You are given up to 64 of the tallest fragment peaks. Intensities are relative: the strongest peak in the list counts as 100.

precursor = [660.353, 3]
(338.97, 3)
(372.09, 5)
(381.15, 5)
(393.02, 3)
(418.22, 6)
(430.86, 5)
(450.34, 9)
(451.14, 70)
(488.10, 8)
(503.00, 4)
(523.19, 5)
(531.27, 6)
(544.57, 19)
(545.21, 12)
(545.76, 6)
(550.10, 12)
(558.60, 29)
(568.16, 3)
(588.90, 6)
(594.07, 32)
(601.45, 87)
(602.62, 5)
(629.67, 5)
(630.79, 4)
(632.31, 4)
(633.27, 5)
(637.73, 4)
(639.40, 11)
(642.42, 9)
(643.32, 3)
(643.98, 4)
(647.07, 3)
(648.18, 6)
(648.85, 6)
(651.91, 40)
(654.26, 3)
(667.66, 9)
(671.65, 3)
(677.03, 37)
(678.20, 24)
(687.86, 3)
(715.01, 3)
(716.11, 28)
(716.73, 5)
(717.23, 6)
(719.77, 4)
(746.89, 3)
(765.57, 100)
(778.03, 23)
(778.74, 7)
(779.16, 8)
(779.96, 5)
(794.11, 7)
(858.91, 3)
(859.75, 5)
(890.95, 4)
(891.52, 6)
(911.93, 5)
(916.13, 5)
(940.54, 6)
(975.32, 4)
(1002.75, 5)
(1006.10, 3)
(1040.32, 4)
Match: (tmtpro)-QQTVVDLLTPEEM(ox)R
Estimated probability: 0.90
Modified residues: a TMTpro tag on the N-terminus and oxidation on M13 | Explained intensity: 36% | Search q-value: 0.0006 | Measured neutral mass: 1978.037 Da
Labelled peaks:
451.14 y3
677.03 y5
778.03 y6
975.32 b6
544.57 b7^2+
601.45 b8^2+
651.91 b9^2+

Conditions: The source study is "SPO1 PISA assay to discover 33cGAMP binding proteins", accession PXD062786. Sample organism: Bacillus phage SPO1. Recorded for this sample: material: phage-infected cell lysate; extract: soluble protein after heat treatment (PISA); multiplexed conditions: buffer control, 3′3′-cGAMP 200 µM, 3′3′-cGG 200 µM; heat gradient 48–58 °C. Enzyme used for proteolysis: trypsin. Spectra from Orbitrap Eclipse, fragmentation method CID. Fragment masses are of low resolution, good to about 0.5 m/z.